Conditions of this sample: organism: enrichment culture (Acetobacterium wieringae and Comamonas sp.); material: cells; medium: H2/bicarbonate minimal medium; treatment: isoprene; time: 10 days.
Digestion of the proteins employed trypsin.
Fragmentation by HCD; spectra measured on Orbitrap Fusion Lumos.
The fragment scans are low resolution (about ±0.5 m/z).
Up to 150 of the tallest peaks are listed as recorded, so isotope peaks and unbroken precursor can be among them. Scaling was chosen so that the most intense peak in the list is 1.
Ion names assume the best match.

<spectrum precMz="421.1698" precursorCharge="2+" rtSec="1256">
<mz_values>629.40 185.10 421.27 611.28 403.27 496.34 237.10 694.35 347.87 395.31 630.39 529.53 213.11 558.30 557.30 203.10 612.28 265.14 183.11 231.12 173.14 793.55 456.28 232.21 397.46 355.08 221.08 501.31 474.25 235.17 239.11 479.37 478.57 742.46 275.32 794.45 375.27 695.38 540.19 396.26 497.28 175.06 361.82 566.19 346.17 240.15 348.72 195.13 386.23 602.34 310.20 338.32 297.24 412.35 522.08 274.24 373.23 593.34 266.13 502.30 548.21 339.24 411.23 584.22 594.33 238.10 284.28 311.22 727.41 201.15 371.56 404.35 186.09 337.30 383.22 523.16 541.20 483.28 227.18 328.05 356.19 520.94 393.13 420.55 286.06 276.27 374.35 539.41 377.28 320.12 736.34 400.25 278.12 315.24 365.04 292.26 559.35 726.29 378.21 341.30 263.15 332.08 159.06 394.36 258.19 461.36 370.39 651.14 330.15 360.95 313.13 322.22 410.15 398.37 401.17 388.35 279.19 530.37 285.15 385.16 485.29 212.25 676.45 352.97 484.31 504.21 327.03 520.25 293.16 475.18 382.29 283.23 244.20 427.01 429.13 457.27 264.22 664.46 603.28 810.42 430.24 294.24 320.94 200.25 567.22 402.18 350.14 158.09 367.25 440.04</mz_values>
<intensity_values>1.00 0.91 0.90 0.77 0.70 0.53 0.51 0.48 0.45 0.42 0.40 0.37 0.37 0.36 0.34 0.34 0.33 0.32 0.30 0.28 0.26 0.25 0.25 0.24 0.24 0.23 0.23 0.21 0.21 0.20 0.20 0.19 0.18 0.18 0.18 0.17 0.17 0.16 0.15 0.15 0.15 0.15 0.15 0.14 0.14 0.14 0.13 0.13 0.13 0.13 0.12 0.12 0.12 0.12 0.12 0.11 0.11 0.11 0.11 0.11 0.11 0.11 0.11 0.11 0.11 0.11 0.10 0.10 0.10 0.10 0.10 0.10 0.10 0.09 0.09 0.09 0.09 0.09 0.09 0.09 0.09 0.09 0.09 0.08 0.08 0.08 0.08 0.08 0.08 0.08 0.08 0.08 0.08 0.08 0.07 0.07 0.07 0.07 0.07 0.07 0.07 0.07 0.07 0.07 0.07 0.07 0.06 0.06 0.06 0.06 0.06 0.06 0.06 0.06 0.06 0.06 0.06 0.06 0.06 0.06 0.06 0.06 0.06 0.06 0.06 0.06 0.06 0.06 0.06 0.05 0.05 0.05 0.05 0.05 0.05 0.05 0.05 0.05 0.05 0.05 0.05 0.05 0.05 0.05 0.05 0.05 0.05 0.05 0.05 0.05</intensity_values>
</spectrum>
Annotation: y2 +GR at 232.21, y3 +Y at 395.31, y4 +T at 496.34, y5 +D at 611.28, y6 +D at 726.29, b2 +DD at 231.12, b3 +D at 346.17, y3-H2O at 377.28, y5-H2O at 593.34, b2-H2O at 213.11, b3-H2O at 328.05, a2 at 203.10, precursor-H2O 2+ at 412.35, y3 isotope at 396.26, y4 isotope at 497.28, y5 isotope at 612.28
First choice: DDDTYGR (confidence 99%)
Chemical formula: C33H48N10O16
Precursor mass error: +0.1 ppm
Explained intensity: 18%
Observed mass: 840.325 Da
Order not fixed by the main ion series: G6-R7